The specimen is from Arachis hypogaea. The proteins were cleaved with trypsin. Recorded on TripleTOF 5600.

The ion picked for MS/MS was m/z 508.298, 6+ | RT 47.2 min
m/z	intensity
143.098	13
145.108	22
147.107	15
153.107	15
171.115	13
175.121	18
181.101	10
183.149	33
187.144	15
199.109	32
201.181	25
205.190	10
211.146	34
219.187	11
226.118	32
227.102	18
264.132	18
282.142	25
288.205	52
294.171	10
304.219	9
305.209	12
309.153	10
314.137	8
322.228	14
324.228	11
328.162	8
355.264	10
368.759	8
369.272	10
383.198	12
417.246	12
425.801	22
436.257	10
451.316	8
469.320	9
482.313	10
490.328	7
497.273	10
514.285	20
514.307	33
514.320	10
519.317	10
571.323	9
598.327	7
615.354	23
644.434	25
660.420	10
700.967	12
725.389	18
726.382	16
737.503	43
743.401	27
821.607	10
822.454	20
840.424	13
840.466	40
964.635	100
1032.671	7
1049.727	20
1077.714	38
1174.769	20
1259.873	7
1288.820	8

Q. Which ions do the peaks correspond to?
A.
175.121 → y1
288.205 → y2
417.246 → y3
514.307 → y4
615.354 → y5
743.401 → y6
840.466 → y7
737.503 → b1
425.801 → b2^2
964.635 → b3
1077.714 → b4
1174.769 → b5
644.434 → b6^2
700.967 → b7^2
497.273 → y4-17
598.327 → y5-17
725.389 → y6-18
726.382 → y6-17
822.454 → y7-18
1049.727 → a4
183.149 → LP-28 internal
199.109 → PT internal
211.146 → LP internal
226.118 → PQ internal
227.102 → PE internal
324.228 → LPI internal
514.285 → PTTTI internal

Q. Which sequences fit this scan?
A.
1. (+304.21)-K(+304.21)LNLPILPTTTIGSFPQTPELR (almost certain)

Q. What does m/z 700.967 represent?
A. m/z 700.967 is identified as b7^2, representing the first 7 residues (KLNLPIL), charge 2+.

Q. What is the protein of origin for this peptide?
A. 5-methyltetrahydropteroyltriglutamate--homocysteine S-methyltransferase (Ahy_B06g084100, A0A444YR86), residues 464 to 485; number of other genes with the same peptide: 1.

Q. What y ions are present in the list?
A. y1, y2, y3, y4, y5, y6 and y7.